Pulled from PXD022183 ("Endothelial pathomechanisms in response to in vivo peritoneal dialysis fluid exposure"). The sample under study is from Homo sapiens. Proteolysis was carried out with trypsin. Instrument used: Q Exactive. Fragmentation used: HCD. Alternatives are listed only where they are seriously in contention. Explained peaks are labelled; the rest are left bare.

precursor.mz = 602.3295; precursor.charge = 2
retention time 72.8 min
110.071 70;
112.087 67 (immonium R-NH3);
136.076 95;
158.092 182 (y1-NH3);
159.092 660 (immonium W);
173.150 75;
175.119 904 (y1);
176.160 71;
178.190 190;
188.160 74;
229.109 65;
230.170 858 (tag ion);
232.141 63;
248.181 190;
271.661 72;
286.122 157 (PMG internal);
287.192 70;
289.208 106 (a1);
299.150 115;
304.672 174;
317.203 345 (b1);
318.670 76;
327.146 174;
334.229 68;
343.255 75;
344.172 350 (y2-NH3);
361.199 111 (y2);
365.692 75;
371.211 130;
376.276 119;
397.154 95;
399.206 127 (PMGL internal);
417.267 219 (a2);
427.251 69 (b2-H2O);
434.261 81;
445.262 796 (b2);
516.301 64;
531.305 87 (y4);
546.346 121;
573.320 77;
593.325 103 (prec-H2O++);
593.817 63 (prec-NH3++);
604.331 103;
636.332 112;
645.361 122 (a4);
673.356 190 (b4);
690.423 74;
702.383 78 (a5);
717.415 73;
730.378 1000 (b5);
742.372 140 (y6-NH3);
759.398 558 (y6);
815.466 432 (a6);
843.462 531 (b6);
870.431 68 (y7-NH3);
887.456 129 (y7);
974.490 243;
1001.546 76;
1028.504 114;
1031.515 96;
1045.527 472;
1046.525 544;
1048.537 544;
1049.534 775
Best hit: (tmt)-SQPMGLWR (99%)
Chemical formula: C51[13C]4H87N14[15N]O13S | Calculated monoisotopic mass: 1202.6433 Da | Bond coverage: 6 of 7 | Neutral mass: 1202.644 Da | Residues the ladder does not order: P3-M4